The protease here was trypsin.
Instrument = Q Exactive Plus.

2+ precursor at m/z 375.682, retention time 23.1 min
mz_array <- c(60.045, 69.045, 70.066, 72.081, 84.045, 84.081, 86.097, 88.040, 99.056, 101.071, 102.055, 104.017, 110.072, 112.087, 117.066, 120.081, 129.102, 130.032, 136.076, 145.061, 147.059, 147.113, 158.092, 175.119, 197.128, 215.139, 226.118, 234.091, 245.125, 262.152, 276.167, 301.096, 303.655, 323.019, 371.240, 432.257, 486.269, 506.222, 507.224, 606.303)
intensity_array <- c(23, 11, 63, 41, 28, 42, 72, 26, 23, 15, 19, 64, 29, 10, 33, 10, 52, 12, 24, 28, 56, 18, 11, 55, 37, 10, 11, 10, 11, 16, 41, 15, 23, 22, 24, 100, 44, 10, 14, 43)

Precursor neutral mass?
The value is 749.349 Da, the product of (m/z − 1.00728) and 2.

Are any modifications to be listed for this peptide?
Yes, namely propionamide on C3.

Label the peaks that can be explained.
ion	m/z
y1 +R	175.119
y2 +S	262.152
y4 +GL	432.257
y5 +C[Propionamide]	606.303
y5²⁺	303.655
b2 +GS	145.061
y1-NH3	158.092
y2-NH3	245.125
b3-H2O	301.096
a2	117.066
imm. S	60.045
imm. L/I	86.097
imm. R-NH3	112.087

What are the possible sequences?
  GSC[Propionamide]GLSR - probable, 90%

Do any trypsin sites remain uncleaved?
No site was missed.

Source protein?
Glutamine--fructose-6-phosphate aminotransferase [isomerizing] 1 (Gfpt1, P47856), residues 250 to 256.